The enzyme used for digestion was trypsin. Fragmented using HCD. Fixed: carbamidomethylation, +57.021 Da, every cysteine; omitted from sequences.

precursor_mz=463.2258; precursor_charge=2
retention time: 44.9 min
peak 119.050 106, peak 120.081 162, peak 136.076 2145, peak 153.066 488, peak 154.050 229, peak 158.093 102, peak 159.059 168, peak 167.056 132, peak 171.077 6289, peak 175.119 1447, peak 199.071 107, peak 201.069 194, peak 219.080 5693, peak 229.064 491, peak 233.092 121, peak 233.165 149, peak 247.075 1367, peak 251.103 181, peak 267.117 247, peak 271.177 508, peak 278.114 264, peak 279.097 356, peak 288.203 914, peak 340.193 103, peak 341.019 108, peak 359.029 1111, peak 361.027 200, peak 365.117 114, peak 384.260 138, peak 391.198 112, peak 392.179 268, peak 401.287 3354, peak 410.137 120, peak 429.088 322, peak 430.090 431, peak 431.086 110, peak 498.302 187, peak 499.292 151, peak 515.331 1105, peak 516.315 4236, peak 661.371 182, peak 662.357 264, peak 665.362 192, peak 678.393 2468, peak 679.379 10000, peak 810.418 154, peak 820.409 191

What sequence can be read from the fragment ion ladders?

Precursor m/z = 463.2258, charge = 2+, neutral mass = 924.437 Da.

Reading the y ions from the C-terminus, with water plus a proton (19.018) as the start:
y1 175.119: +156.101 = R
y2 288.203: +113.084 = L/I
y3 401.287: +113.084 = L/I
y4 516.315: +115.028 = perhaps D
y5 679.379: +163.064 = Y
y6 810.418: +131.039 = M
Between the last y ion and the whole peptide (MH+): 115.03 = D

Take a proton (1.007) as the start and read the b series from the N-terminus:
b2 247.075: +246.068 = a mass that would fit D + M
b3 410.137: +163.062 = Y

Combined: DMY{115.028}LLR. These steps give only the mass of each gap. Mass does not tell L from I, so L stands for either.

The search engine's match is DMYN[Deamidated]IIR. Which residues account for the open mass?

N[Deamidated] accounts for the 115.028 gap (calc. 115.027).
Total: 924.438 Da calculated, 924.437 Da from the precursor.

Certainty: confident
Identified fragments: 679.379 = y(5)+ | 219.080 = a(2)+ | 516.315 = y(4)+ | 401.287 = y(3)+ | 136.076 = immonium Y | 175.119 = y(1)+ | 247.075 = b(2)+ | 288.203 = y(2)+ | 271.177 = y(2)-NH3+ | 229.064 = b(2)-H2O+ | 279.097 = YN[Deamidated] internal | 392.179 = YN[Deamidated]I internal | 662.357 = y(5)-NH3+ | 498.302 = y(4)-H2O+ | 251.103 = YN[Deamidated]-CO internal | 810.418 = y(6)+ | 499.292 = y(4)-NH3+ | 384.260 = y(3)-NH3+ | 410.137 = b(3)+ | 340.193 = y(5)++ | 158.093 = y(1)-NH3+